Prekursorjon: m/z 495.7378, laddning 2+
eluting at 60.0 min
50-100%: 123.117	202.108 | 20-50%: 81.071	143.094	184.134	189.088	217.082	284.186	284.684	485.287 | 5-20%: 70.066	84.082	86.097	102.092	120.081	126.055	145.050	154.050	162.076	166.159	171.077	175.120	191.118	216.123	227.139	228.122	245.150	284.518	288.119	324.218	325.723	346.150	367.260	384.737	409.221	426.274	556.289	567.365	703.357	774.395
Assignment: SEAFFFSR
Probability: 0.99
Mods: none
Elemental formula: C47H63N11O13
Calculated monoisotopic mass: 989.4607 Da
Bonds covered: 5 of 7
Residues whose order the peaks leave open: S1-E2, F6-S7
Marked peaks:
120.081 → imm. F
175.120 → y1+
189.088 → a2+
217.082 → b2+
288.119 → b3+
409.221 → y3+
556.289 → y4+
703.357 → y5+
774.395 → y6+

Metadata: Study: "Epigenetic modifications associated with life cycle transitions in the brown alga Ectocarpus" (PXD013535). Derived from Ectocarpus siliculosus. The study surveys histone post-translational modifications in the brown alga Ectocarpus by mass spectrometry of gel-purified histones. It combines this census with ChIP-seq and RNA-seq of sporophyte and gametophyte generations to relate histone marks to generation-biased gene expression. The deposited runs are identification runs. The enzyme used for digestion was trypsin. Instrument used: Q Exactive HF-X. Fragmentation used: HCD.